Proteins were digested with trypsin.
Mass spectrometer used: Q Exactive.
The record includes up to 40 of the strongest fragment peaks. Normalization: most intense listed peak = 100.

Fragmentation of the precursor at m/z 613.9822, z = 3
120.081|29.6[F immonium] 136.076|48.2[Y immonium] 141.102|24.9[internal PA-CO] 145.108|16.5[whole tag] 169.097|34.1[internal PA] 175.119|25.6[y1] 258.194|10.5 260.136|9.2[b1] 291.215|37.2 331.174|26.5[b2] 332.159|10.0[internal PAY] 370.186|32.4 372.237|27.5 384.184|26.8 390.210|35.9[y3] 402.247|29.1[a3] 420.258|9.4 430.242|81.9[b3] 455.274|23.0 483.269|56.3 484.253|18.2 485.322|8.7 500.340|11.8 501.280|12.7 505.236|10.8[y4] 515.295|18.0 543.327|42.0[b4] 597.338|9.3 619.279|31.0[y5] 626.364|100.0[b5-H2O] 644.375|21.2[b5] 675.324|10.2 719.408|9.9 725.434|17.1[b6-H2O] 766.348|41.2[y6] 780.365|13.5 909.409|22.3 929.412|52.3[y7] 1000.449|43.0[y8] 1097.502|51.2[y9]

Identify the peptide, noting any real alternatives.
(itraq4)-N(deam)AVITVPAYFNDSQR, firm, 99%

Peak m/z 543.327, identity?
m/z 543.327 is assigned as b4, that is, the first 4 residues (NAVI), charge 1+.

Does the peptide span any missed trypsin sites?
Count: 0.